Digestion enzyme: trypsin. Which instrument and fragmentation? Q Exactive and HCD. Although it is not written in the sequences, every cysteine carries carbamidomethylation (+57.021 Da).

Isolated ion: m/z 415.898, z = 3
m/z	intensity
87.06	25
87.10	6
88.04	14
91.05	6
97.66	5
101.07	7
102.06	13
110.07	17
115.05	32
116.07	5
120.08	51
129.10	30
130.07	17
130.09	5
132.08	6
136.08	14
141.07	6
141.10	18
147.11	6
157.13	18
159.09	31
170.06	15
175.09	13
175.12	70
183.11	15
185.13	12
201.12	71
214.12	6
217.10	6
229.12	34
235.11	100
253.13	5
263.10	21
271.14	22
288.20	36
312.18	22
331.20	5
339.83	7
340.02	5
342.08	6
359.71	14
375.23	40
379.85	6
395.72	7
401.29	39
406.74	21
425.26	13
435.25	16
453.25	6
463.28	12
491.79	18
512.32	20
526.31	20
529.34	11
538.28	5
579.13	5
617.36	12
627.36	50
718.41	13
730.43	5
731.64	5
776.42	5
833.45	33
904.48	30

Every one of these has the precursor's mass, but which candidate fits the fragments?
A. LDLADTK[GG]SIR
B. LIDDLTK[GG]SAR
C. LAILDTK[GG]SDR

The answer is A.

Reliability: high
Explained peaks:
88.04	imm. D
175.12	y1+
201.12	a2+
229.12	b2+
288.20	y2+
359.71	y5++
375.23	y3+
617.36	y4+
718.41	y5+
833.45	y6+
904.48	y7+